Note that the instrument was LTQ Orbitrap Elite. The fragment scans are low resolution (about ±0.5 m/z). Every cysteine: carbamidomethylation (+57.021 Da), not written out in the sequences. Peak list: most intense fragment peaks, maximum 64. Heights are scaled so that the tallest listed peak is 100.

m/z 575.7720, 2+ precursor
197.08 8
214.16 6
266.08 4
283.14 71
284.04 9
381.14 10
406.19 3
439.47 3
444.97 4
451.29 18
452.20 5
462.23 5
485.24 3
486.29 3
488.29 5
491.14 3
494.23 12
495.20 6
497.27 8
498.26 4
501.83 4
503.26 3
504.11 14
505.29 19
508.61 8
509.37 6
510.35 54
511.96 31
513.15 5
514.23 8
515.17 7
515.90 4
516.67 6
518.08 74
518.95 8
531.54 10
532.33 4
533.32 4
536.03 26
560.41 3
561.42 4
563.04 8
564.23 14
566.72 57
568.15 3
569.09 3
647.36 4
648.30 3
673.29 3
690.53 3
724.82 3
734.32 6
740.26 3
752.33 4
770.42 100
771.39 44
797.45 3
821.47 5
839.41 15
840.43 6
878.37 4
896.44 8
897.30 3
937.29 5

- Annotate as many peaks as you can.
  406.19 y4 | 673.29 y7 | 770.42 y8 | 937.29 y9 | 381.14 b3 | 752.33 y8-H2O | 839.41 y9-H3PO4 | 896.44 y10-H3PO4 | 197.08 b2-NH3 | 283.14 b3-H3PO4 | 647.36 b7-H3PO4 | 734.32 b8-H3PO4 | 821.47 b9-H3PO4 | 878.37 b10-H3PO4 | 566.72 precursor-H2O(2+) | 771.39 y8 iso1 | 840.43 y9-H3PO4 iso1 | 897.30 y10-H3PO4 iso1

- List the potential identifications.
  RGS[+79.9663]PVPASSGR
Confidence: fairly high

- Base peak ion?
  The peak at m/z 770.42 is the ion y8, which here means the last 8 residues (PVPASSGR), charge 1+.